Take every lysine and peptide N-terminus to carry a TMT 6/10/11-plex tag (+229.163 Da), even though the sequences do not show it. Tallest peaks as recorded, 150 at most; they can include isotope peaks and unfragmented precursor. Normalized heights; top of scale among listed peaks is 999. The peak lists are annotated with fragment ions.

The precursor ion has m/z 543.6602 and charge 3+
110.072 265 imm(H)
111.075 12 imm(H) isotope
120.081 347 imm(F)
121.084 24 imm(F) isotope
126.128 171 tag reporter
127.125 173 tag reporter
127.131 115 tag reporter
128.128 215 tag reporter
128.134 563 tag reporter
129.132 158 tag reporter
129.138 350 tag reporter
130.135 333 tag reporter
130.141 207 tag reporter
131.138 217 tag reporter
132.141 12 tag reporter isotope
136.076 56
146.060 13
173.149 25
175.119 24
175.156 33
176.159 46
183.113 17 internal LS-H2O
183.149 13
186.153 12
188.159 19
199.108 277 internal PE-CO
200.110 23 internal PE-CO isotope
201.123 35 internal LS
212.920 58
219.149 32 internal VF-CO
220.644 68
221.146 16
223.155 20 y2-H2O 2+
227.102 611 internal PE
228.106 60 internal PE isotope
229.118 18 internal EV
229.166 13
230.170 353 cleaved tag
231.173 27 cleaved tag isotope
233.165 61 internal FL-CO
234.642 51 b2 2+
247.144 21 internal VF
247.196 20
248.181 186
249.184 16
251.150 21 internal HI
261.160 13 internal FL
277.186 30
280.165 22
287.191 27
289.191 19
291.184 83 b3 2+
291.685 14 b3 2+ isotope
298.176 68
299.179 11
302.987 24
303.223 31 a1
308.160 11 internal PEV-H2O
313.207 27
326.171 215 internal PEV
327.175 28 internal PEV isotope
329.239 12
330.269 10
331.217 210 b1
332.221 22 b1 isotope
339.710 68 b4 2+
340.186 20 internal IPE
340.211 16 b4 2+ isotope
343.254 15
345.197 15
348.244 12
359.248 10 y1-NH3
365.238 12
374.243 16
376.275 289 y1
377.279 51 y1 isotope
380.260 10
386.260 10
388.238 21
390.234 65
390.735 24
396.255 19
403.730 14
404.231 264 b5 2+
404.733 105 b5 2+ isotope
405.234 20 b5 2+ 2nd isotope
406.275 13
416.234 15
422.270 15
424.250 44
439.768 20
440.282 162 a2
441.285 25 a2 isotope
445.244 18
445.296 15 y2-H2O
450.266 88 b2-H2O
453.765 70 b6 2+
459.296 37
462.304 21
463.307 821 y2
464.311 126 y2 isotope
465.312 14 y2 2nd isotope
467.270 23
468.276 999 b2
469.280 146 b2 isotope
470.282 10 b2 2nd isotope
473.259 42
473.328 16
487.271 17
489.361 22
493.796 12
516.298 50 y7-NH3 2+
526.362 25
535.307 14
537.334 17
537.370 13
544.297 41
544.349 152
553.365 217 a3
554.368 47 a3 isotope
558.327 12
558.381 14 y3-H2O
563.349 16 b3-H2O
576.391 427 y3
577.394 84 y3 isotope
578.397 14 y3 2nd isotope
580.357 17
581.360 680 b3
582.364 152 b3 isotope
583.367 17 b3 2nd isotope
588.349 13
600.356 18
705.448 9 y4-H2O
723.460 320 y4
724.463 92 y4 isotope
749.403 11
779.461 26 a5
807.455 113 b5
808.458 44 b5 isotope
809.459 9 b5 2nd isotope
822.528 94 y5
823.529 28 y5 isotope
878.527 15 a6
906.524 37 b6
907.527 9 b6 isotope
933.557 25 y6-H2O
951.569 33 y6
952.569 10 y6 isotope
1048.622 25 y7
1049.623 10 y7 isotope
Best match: THIPEVFLSK 0.99
Theoretical neutral mass: 1627.9703 Da
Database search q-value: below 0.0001

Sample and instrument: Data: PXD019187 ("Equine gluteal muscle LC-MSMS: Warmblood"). Material from Equus caballus was analysed. Recorded for this sample: strain: Warmblood; material: gluteus medius muscle; mixed groups: myofibrillar myopathy and control horses in one TMT10 set; extract: RIPA buffer protein extract, tryptic peptides. Digest: trypsin. The data come from Q Exactive HF.